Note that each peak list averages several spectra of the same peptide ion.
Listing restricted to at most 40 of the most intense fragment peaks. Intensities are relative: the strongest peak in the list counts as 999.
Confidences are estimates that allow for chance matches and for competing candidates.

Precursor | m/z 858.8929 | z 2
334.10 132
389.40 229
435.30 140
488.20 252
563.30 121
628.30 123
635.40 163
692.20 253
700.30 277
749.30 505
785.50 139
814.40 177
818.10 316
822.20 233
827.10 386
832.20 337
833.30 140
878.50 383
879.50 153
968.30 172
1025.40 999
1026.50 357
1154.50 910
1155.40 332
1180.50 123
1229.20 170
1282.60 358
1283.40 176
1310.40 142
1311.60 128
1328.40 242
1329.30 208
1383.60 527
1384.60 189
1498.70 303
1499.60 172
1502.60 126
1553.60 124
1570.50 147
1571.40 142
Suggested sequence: M(ox)ADTQEFENFVLEK (99%)
Mods: oxidation on M1
Chemical formula: C75H113N17O27S
Calculated mass: 1715.7713 Da
Intensity explained: 81%
From protein: Isocitrate dehydrogenase kinase/phosphatase (aceK, P11071)
Position in protein: 369-382
Taxon: Escherichia coli
Annotation:
334.10 132 b(3)
389.40 229 y(3)
435.30 140 b(4)
488.20 252 y(4)
563.30 121 b(5)
628.30 123 none
635.40 163 y(5)
692.20 253 b(6)
700.30 277 none
749.30 505 y(6)
785.50 139 y(13)^2+
814.40 177 none
818.10 316 none
822.20 233 b(7)-17
827.10 386 none
832.20 337 none
833.30 140 none
878.50 383 y(7)
879.50 153 y(7) isotope
968.30 172 b(8)
1025.40 999 y(8)
1026.50 357 y(8) isotope
1154.50 910 y(9)
1155.40 332 y(9) isotope
1180.50 123 none
1229.20 170 b(10)
1282.60 358 y(10)
1283.40 176 y(10) isotope
1310.40 142 b(11)-18
1311.60 128 b(11)-18 isotope
1328.40 242 b(11)
1329.30 208 b(11) isotope
1383.60 527 y(11)
1384.60 189 y(11) isotope
1498.70 303 y(12)
1499.60 172 y(12) isotope
1502.60 126 none
1553.60 124 b(13)-17
1570.50 147 b(13)
1571.40 142 b(13) isotope

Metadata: The analysed material came from Escherichia coli. These are CID spectra. Fragment tolerance: 0.5 m/z.